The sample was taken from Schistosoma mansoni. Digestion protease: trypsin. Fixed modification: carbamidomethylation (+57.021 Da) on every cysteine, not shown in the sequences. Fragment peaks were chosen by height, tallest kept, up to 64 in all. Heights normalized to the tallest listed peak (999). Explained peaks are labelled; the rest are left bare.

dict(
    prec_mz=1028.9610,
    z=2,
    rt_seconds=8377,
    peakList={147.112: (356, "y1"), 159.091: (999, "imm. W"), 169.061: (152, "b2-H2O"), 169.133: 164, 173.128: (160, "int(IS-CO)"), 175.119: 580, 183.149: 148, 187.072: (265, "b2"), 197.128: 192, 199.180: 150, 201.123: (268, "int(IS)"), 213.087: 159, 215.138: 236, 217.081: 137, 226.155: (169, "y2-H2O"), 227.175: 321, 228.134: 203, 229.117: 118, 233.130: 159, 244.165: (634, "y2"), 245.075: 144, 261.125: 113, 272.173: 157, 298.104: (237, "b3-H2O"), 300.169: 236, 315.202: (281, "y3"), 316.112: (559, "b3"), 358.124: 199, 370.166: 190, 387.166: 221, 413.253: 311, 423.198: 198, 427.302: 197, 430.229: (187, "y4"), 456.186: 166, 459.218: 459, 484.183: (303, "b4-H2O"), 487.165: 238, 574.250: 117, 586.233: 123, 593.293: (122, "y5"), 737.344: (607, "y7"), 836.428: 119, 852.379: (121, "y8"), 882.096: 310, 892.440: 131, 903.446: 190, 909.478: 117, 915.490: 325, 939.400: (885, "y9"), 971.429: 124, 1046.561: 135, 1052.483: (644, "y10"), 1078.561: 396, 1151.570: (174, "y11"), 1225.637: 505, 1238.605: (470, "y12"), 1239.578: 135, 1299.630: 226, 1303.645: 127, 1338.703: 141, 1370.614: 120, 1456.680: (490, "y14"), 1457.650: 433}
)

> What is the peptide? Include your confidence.
EGEWVSMSVISDGSYDAPK (0.99)

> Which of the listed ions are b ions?
b2 and b3.

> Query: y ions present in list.
y1, y2, y3, y4, y5, y7, y8, y9, y10, y11, y12 and y14.

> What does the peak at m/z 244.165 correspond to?
The peak at m/z 244.165 comes from y2, that is, the last 2 residues (PK), charge 1+.

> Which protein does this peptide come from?
Malate dehydrogenase (G4V7Z7), residues 263 to 281.